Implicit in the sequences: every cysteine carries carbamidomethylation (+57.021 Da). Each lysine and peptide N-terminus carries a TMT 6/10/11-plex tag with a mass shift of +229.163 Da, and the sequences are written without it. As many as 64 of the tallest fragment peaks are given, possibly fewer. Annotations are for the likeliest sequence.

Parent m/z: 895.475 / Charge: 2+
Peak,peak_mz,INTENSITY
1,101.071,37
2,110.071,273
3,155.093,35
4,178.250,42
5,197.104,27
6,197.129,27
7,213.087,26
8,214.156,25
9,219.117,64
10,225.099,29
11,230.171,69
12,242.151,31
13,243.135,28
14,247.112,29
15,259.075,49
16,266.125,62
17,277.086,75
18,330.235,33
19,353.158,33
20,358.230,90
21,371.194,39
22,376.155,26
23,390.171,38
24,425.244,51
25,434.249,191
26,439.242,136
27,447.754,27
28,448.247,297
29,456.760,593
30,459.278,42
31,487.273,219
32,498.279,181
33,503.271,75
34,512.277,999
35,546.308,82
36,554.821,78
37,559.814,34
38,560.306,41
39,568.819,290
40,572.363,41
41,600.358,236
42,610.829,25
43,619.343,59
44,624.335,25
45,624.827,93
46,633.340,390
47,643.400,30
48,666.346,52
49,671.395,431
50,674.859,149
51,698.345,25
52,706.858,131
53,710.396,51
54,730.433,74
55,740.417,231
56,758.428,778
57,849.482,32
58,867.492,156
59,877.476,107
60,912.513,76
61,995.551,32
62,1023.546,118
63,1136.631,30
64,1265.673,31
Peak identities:
512.277	b7(2+)
758.428	b5
671.395	b4
633.340	b9(2+)
448.247	b6(2+)
568.819	b8(2+)
110.071	imm. H
600.358	b3
740.417	b5-18
487.273	b2
439.242	b6-18(2+)
706.858	b10(2+)
1023.546	b7
877.476	b6-18
624.827	b9-17(2+)
358.230	b1
503.271	b7-18(2+)
277.086	internal-EM(+15.99)
730.433	a5
230.171	tag ion
219.117	internal-M(+15.99)V-28
266.125	internal-HQ
259.075	internal-EM(+15.99)-18
459.278	a2
572.363	a3
560.306	b8-17(2+)
371.194	internal-QLE
390.171	internal-LEM(+15.99)
101.071	imm. Q
559.814	b8-18(2+)
330.235	a1
353.158	internal-SHQ
995.551	a7
242.151	internal-QL
1265.673	b9
643.400	a4
1136.631	b8
225.099	internal-SH
247.112	internal-M(+15.99)V
243.135	internal-EL
197.104	internal-SH-28
376.155	internal-EM(+15.99)V
698.345	b10-17(2+)
214.156	internal-QL-28
624.335	b9-18(2+)
Possible sequences:
1. QELASHQLEM(+15.99)VLF (99%)
Modified residues: oxidation on M10
Formula: C77[13C]4H129N18[15N]O24S
Monoisotopic mass: 1788.9283 Da
Bond coverage: 10 of 12
Protein match: Hydroxypyruvate isomerase (Dhaf_1174, B8G117)
Residues: 51-63
Measured neutral mass: 1788.935 Da
Termini: one end was not made by the enzyme
Stretches of unproven order: V11-F13

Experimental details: Species: Desulfitobacterium hafniense DCB-2. The sample: strain: DCB-2; material: cells; extract: OFF-Gel peptide fraction; fraction: 02. Protein cleavage by trypsin. Instrument = Orbitrap Fusion Lumos; fragmentation = HCD.